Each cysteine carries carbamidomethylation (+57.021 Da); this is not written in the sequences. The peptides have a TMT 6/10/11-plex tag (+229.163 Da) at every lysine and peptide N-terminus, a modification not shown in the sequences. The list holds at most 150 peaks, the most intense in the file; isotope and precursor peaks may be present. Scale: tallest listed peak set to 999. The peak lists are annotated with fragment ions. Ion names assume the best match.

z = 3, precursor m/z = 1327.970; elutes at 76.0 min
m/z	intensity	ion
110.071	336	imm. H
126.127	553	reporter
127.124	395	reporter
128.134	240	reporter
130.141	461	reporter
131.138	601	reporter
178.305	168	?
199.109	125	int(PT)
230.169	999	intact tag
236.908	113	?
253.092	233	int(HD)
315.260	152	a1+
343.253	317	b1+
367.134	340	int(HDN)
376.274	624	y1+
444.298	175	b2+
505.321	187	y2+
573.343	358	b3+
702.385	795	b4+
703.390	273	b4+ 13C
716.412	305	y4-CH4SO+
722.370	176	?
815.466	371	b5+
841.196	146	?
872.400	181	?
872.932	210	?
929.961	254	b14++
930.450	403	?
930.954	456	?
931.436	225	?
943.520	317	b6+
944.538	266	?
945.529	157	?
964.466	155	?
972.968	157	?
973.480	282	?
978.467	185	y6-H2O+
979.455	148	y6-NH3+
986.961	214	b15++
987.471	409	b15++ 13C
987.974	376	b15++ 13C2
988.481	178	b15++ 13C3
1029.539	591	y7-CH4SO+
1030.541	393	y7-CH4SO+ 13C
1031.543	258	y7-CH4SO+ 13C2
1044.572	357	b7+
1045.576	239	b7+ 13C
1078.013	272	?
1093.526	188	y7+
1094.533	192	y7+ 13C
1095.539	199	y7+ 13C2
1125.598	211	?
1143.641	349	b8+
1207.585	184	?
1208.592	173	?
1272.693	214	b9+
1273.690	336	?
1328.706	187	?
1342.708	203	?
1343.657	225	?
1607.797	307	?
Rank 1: LTEELQTVENGYHDNPTLEVM(ox)ETPSEM(ox)QEK (fairly confident)
Formula: C163[13C]8H271N39[15N]2O63S2
Calculated mass: 3980.8913 Da
Intensity explained: 71%
Backbone bonds with an ion: 14 of 29
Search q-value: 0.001
Protein: Podocalyxin (Podxl, Q9R0M4)
Protein positions: 441-470
Species: Mus musculus

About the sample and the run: Species in the dataset: Homo sapiens and Mus musculus. Conditions of this sample: method: TMT isobaric labelling, high pH reversed-phase fractionation, nanoLC-MS/MS DDA; fraction: fraction 7. The proteins underwent trypsin digestion. The fragmentation method was HCD.